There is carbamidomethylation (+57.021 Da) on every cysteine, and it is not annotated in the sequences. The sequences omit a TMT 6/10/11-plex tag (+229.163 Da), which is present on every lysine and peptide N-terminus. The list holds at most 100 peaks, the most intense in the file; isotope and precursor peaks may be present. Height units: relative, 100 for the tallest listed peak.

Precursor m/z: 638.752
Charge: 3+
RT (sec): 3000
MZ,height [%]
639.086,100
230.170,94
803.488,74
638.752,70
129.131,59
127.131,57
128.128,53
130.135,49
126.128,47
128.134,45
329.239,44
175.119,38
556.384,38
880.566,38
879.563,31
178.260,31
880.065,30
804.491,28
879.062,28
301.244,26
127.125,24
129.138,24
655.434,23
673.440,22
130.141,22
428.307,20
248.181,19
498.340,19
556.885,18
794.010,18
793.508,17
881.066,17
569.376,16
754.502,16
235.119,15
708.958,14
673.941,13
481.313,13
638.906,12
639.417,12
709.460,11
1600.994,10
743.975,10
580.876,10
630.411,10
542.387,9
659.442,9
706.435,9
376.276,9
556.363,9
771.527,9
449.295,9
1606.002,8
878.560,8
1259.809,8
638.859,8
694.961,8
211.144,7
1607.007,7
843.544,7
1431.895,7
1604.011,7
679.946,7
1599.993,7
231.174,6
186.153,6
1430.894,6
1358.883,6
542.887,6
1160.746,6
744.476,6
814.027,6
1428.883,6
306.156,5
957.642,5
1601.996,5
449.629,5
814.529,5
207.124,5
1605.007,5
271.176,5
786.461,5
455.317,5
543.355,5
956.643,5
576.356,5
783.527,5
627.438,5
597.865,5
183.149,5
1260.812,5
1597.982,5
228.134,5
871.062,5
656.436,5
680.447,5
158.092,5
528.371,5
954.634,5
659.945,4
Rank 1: VVQVVKPHAPLIR [99%]
Mods: only the fixed ones
Formula: C84[13C]8H158N22[15N]2O19
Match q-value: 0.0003
Protein match: 28S ribosomal protein S36, mitochondrial (Kgd4, A0A8C2MFV4)
Order taken from the database: P10-L11
Peak labels: tag reporter 126.128, tag reporter 127.125, tag reporter 127.131, tag reporter 128.128, tag reporter 128.134, tag reporter 129.131, tag reporter 129.138, tag reporter 130.135, tag reporter 130.141, y1-NH3 158.092, y1 175.119, internal PL-CO 183.149, internal PH-CO 207.124, internal PL 211.144, internal VQ 228.134, tag ion 230.170, tag ion+i 231.174, internal PH 235.119, y2-NH3 271.176, a1 301.244, internal PHA 306.156, b1 329.239, b2 428.307, internal KP 455.317, y4-NH3 481.313, y4 498.340, a3 528.371, b3 556.363, b6^2 556.384, b6^2+i 556.885, y5 569.376, y8^2 580.876, a4 627.438, y9^2 630.411, prec^3 638.752, prec^3+i 639.086, prec^3+2i 639.417, b4 655.434, b4+i 656.436, b8^2 673.440, b8^2+i 673.941, y10^2 679.946, y10^2+i 680.447, y6 706.435, b9^2 708.958, b9^2+i 709.460, y11^2 743.975, y11^2+i 744.476, b5 754.502, y7-NH3 786.461, y12^2 793.508, y12^2+i 794.010, y7 803.488, y7+i 804.491, b11^2 814.027, b11^2+i 814.529, y8 1160.746, y9 1259.809, y9+i 1260.812, y10 1358.883

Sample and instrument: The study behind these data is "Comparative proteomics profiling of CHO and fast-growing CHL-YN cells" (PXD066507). Sample organism: Cricetulus griseus. Sample details: tmt channels: CHO-K1-IgG cells, CHL-YN-IgG cells, lung tissue (triplicates); fraction: 23. Digestion was done with trypsin. Fragment spectra were generated by HCD and measured on Orbitrap Fusion Lumos.